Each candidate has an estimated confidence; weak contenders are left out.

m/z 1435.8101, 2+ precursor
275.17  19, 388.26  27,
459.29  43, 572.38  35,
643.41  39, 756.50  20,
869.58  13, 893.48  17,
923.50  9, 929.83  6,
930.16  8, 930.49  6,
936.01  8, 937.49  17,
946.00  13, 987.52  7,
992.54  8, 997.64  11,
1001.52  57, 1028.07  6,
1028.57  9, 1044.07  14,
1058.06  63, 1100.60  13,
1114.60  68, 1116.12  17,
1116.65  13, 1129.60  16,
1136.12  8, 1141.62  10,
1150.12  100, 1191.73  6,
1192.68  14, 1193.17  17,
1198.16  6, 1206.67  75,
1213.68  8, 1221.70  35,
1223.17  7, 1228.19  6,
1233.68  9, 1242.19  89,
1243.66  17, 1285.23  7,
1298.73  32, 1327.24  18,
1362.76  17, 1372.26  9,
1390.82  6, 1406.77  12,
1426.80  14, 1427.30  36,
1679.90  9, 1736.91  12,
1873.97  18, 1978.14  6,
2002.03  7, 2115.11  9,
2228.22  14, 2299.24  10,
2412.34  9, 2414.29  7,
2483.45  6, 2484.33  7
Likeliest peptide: VLSEPNPRPVFGIC(cam)LGHQLLALAIGAK
Confidence: confident
Runners-up: none
Calculated monoisotopic mass: 2869.6000 Da | Precursor error: +2.0 ppm | Bond coverage: 15 of 26 | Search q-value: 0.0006 | From protein: Multifunctional protein CAD (CAD, P27708) | Location: 239-265 | Taxon: Homo sapiens | Observed mass: 2869.606 Da
Ions assigned: 275.17 = y3, 388.26 = y4, 459.29 = y5, 572.38 = y6, 643.41 = y7, 756.50 = y8, 869.58 = y9, 893.48 = b8, 937.49 = b17²⁺, 997.64 = y10, 1001.52 = b18²⁺, 1058.06 = b19²⁺, 1114.60 = b20²⁺, 1141.62 = b21-NH3²⁺, 1150.12 = b21²⁺, 1191.73 = y12, 1198.16 = b22-NH3²⁺, 1206.67 = b22²⁺, 1221.70 = y23²⁺, 1233.68 = b23-NH3²⁺, 1242.19 = b23²⁺, 1298.73 = b24²⁺, 1327.24 = b25²⁺, 1362.76 = b26²⁺, 1406.77 = b13, 1426.80 = parent-H2O²⁺, 1427.30 = parent-NH3²⁺, 1679.90 = b15, 1736.91 = b16, 1873.97 = b17, 1978.14 = y19, 2002.03 = b18, 2115.11 = b19, 2228.22 = b20, 2299.24 = b21, 2412.34 = b22

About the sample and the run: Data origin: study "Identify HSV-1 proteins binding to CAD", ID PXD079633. Sample from Homo sapiens. The study asks which herpes simplex virus 1 proteins bind the host enzyme CAD, which HSV-1 activates to drive pyrimidine synthesis and RelA deamidation. HEK293T cells expressing Flag-tagged CAD were infected with HSV-1, and CAD complexes were pulled down with anti-Flag beads (IgG beads as control) for LC-MS/MS identification of interacting proteins. The sample: strain: HEK293T; material: cell lysate; genotype: overexpression of Flag-tagged CAD; treatment: HSV-1 infection. Digest: trypsin. Acquisition details: instrument Q Exactive, fragmentation HCD.